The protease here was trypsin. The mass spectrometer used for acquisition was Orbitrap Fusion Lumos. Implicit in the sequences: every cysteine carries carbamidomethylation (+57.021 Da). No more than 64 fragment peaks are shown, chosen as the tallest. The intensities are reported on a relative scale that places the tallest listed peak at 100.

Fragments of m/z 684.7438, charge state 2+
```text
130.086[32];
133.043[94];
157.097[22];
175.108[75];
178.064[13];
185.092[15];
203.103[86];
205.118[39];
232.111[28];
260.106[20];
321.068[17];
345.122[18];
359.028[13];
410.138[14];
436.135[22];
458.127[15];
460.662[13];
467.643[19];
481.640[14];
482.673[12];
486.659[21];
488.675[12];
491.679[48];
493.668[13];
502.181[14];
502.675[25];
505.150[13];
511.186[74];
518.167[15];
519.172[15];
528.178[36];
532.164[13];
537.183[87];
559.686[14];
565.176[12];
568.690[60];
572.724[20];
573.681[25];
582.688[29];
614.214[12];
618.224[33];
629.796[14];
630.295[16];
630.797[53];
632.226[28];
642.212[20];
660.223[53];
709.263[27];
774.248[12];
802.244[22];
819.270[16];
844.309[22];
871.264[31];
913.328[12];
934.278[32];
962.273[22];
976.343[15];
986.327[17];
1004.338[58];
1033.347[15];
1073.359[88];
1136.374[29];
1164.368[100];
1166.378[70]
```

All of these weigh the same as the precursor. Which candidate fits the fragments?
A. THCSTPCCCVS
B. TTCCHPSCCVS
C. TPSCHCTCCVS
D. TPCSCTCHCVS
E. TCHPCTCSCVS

It's B: TTCCHPSCCVS. Matched b and y fragment ions: 7 for A, 11 for B, 7 for C, 6 for D and 6 for E.

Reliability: 0.99
Fragment matches: 1164.368 = b9, 133.043 = imm C(cam), 203.103 = b2, 175.108 = a2, 1166.378 = y9, 1004.338 = b8, 660.223 = b5, 205.118 = y2, 1136.374 = a9, 582.688 = b9 2+, 632.226 = b10 2+, 709.263 = y6, 573.681 = b9-H2O 2+, 502.675 = b8 2+, 844.309 = b7, 642.212 = b5-H2O, 345.122 = b3-H2O, 986.327 = b8-H2O, 458.127 = int CCH, 185.092 = b2-H2O, 976.343 = a8, 493.668 = b8-H2O 2+, 505.150 = b4-H2O